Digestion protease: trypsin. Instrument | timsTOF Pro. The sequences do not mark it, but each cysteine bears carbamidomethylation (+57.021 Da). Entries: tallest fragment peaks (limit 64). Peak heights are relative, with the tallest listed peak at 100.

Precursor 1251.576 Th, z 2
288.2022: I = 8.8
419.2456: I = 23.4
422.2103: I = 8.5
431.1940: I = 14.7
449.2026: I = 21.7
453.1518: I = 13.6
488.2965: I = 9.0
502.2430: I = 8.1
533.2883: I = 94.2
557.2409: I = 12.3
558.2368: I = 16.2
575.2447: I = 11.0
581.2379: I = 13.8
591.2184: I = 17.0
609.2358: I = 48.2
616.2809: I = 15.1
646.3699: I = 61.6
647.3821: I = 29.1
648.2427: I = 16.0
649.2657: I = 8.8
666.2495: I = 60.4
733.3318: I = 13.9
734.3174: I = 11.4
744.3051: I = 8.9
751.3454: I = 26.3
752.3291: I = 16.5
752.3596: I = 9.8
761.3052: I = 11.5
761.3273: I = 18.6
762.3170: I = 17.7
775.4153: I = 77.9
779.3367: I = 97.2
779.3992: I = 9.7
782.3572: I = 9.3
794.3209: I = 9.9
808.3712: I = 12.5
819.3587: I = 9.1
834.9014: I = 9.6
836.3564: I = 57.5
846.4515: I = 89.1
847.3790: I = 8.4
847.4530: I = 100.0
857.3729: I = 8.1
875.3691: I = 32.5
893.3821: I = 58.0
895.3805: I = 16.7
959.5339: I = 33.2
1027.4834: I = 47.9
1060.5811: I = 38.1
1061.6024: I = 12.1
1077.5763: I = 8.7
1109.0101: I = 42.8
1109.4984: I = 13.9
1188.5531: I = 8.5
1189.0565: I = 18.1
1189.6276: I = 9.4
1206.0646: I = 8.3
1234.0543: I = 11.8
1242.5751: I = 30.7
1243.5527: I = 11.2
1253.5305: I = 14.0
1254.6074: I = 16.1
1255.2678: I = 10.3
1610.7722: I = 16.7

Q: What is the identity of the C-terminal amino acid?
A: It is arginine (R).

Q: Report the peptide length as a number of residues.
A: A total of 22 residues.

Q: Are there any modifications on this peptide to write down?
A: No modifications to list.

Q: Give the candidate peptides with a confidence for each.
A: EGVYCGLGGPCYETIAEINMLR (prob. 99%)

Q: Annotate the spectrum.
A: 288.2022 -> y2 +LR | 419.2456 -> y3 +M | 533.2883 -> y4 +N | 646.3699 -> y5 +I | 775.4153 -> y6 +E | 846.4515 -> y7 +A | 959.5339 -> y8 +I | 1060.5811 -> y9 +T | 1189.6276 -> y10 +E | 1027.4834 -> y18++ | 1109.0101 -> y19++ +Y | 449.2026 -> b4 | 609.2358 -> b5 +C | 666.2495 -> b6 +G | 779.3367 -> b7 +L | 836.3564 -> b8 +G | 893.3821 -> b9 +G | 431.1940 -> b4-H2O | 591.2184 -> b5-H2O | 648.2427 -> b6-H2O | 761.3273 -> b7-H2O | 875.3691 -> b9-H2O | 581.2379 -> a5 | 751.3454 -> a7 | 808.3712 -> a8 | 1242.5751 -> prec-H2O++

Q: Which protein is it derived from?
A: Purine nucleoside phosphorylase (EDS130_LOCUS13182, A0A814EJI6, Adineta ricciae), residues 862 to 883 (other genes whose proteins hold it: 5).

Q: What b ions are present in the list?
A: b4, b5, b6, b7, b8 and b9.

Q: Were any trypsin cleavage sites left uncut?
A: It has none.

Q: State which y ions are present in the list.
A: y2, y3, y4, y5, y6, y7, y8, y9, y10, y18 and y19.